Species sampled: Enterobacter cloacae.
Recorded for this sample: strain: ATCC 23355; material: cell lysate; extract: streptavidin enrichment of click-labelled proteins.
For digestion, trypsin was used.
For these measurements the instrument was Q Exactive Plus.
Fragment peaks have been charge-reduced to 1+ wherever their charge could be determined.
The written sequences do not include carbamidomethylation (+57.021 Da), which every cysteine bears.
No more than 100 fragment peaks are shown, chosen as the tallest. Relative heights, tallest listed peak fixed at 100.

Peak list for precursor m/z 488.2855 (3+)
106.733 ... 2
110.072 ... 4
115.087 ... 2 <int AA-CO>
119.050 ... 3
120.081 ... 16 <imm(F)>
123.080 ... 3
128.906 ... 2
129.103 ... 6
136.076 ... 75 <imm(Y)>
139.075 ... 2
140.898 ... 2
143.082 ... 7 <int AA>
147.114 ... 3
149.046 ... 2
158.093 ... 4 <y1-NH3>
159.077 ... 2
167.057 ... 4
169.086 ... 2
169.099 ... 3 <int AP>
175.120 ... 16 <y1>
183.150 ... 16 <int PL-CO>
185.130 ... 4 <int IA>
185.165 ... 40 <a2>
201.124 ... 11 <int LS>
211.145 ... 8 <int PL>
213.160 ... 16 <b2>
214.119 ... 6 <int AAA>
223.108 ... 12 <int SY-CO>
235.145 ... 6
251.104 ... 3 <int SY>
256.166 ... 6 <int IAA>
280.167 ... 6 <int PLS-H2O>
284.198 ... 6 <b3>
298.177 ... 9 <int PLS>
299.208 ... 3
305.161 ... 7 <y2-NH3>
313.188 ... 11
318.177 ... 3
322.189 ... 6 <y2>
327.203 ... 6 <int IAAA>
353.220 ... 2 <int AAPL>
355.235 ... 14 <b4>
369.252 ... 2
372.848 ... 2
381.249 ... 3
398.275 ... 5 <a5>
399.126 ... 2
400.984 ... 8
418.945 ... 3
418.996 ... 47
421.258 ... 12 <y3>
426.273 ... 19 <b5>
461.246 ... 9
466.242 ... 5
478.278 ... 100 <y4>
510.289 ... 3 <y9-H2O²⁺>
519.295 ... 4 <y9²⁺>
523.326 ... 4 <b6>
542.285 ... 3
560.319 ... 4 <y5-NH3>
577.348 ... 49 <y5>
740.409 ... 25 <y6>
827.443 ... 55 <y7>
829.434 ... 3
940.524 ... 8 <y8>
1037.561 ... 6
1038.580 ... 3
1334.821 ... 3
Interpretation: VIAAAPLSYVGVFR
Confidence in the match: high
Modifications: none | Formula: C70H111N17O17 | Theoretical neutral mass: 1461.8344 Da | Error: +0.2 ppm | Share of listed intensity explained: 79% | Bond coverage: 12 of 13 | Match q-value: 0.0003 | Precursor neutral mass: 1461.835 Da | Order not shown by the fragments: V1-I2